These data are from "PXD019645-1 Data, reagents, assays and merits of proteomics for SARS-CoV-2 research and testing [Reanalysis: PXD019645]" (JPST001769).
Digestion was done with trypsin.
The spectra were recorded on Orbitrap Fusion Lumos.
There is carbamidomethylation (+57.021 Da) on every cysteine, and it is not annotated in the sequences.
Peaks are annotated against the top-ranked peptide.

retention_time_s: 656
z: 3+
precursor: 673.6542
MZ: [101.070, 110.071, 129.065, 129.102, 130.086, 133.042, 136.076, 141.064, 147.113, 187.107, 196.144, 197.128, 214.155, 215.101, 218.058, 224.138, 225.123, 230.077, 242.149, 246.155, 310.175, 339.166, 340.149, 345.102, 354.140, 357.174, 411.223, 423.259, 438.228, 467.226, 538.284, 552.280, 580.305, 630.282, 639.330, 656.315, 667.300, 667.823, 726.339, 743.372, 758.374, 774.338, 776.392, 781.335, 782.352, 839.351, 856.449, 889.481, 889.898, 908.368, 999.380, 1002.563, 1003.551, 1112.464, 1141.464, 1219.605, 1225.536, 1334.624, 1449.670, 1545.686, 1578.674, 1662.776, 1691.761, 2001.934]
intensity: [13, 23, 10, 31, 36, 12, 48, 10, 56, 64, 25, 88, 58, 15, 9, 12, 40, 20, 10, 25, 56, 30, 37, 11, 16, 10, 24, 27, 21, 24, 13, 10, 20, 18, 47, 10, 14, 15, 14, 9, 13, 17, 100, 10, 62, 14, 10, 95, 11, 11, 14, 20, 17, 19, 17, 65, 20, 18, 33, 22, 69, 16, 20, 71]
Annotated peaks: 147.113 -> y1, 310.175 -> y2, 423.259 -> y3, 538.284 -> y4, 639.330 -> y5, 776.392 -> y6, 889.481 -> y7, 1002.563 -> y8, 1219.605 -> y10, 1334.624 -> y11, 667.823 -> y11 2+, 1449.670 -> y12, 782.352 -> y13 2+, 1662.776 -> y14, 242.149 -> b2, 357.174 -> b3, 129.102 -> y1-H2O, 130.086 -> y1-NH3, 758.374 -> y6-H2O, 1545.686 -> y13-H2O, 224.138 -> b2-H2O, 225.123 -> b2-NH3, 339.166 -> b3-H2O, 340.149 -> b3-NH3, 438.228 -> b4-H2O, 552.280 -> b5-H2O, 667.300 -> b6-H2O, 839.351 -> b8-H2O, 999.380 -> b9-H2O, 1112.464 -> b10-H2O, 1225.536 -> b11-H2O, 1578.674 -> b14-H2O, 1691.761 -> b15-H2O, 101.070 -> a1, 214.155 -> a2, 187.107 -> internal DV-CO, 215.101 -> internal DV, 218.058 -> internal GC, 230.077 -> internal ND, 345.102 -> internal NDD, 354.140 -> internal HTD, 467.226 -> internal LHTD, 110.071 -> immonium H, 133.042 -> immonium C(cam), 136.076 -> immonium Y
Putative peptide: QLDVNDDGCILHTDLYK
P(correct): 99%
Lower-ranked matches: none
Modifications: only the fixed ones
Formula: C86H135N23O31S
Explained intensity: 77%
Bond coverage: 14 of 16
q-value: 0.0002
Measured neutral mass: 2017.941 Da
Residues the ladder does not order: Q1-L2, G8-C9